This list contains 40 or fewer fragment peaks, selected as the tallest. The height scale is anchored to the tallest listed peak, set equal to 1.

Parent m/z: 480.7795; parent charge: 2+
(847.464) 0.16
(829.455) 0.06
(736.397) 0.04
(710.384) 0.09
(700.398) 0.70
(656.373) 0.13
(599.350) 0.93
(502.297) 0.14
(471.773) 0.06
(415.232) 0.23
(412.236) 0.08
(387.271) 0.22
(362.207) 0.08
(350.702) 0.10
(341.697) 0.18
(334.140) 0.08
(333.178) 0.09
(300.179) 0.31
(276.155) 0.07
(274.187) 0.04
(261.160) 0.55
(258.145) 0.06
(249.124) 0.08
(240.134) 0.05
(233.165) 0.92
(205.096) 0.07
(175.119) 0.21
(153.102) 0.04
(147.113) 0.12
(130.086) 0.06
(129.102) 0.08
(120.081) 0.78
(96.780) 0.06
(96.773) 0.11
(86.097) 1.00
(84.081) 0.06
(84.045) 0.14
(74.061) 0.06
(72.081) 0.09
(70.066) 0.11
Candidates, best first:
  LFTPDLVR (secure, 99%)
Elemental formula: C45H73N11O12
Monoisotopic mass: 959.5440 Da
Precursor mass error: +0.4 ppm
Neutral mass: 959.544 Da
Peaks accounted for:
- imm. P, 70.066
- imm. V, 72.081
- imm. T, 74.061
- imm. L/I, 86.097
- imm. F, 120.081
- y1, 175.119
- a2, 233.165
- FT internal, 249.124
- b2, 261.160
- y2, 274.187
- y5++, 300.179
- y6-H2O++, 341.697
- y6++, 350.702
- b3, 362.207
- y3, 387.271
- y7-H2O++, 415.232
- parent-H2O++, 471.773
- y4, 502.297
- y5, 599.350
- y6, 700.398
- y7-H2O, 829.455
- y7, 847.464

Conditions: Enzyme used for proteolysis: trypsin. Instrument and fragmentation method: Q Exactive, HCD.